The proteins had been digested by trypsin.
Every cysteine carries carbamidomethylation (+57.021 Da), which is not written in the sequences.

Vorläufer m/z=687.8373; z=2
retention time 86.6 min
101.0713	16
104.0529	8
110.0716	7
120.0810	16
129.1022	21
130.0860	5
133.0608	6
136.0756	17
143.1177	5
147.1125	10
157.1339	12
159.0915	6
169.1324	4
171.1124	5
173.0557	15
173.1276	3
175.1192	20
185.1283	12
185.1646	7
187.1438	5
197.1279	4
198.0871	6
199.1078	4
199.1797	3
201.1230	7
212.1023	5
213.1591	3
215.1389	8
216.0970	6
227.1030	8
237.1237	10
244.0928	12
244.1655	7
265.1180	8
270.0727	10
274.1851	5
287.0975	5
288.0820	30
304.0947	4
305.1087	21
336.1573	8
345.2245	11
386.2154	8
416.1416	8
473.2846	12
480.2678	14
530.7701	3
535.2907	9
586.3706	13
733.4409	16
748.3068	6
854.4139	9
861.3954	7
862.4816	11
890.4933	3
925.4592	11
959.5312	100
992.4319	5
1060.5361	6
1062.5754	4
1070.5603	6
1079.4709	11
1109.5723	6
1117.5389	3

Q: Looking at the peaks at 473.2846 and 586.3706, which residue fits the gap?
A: Here the gap is 113.0860, a match for leucine or isoleucine (L/I) with its residue mass of 113.0841.

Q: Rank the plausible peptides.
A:
#1 DGDQPEFLQAVR	99%

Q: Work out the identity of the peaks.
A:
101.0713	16 [Imm-Q]
104.0529	8 [unknown]
110.0716	7 [unknown]
120.0810	16 [Imm-F]
129.1022	21 [unknown]
130.0860	5 [unknown]
133.0608	6 [unknown]
136.0756	17 [unknown]
143.1177	5 [internal AV-28]
147.1125	10 [unknown]
157.1339	12 [unknown]
159.0915	6 [unknown]
169.1324	4 [unknown]
171.1124	5 [internal AV]
173.0557	15 [b2]
173.1276	3 [unknown]
175.1192	20 [y1]
185.1283	12 [unknown]
185.1646	7 [unknown]
187.1438	5 [unknown]
197.1279	4 [unknown]
198.0871	6 [unknown]
199.1078	4 [internal PE-28]
199.1797	3 [unknown]
201.1230	7 [unknown]
212.1023	5 [unknown]
213.1591	3 [unknown]
215.1389	8 [unknown]
216.0970	6 [internal DQ-28]
227.1030	8 [internal PE]
237.1237	10 [unknown]
244.0928	12 [internal DQ]
244.1655	7 [unknown]
265.1180	8 [unknown]
270.0727	10 [b3-18]
274.1851	5 [y2]
287.0975	5 [unknown]
288.0820	30 [b3]
304.0947	4 [unknown]
305.1087	21 [unknown]
336.1573	8 [unknown]
345.2245	11 [y3]
386.2154	8 [unknown]
416.1416	8 [b4]
473.2846	12 [y4]
480.2678	14 [y8^2]
530.7701	3 [unknown]
535.2907	9 [y9-18^2]
586.3706	13 [y5]
733.4409	16 [y6]
748.3068	6 [unknown]
854.4139	9 [unknown]
861.3954	7 [unknown]
862.4816	11 [y7]
890.4933	3 [unknown]
925.4592	11 [unknown]
959.5312	100 [y8]
992.4319	5 [unknown]
1060.5361	6 [unknown]
1062.5754	4 [unknown]
1070.5603	6 [y9-17]
1079.4709	11 [unknown]
1109.5723	6 [unknown]
1117.5389	3 [unknown]

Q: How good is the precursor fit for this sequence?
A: By calculation the m/z is 687.8360, which means an error of +1.8 ppm.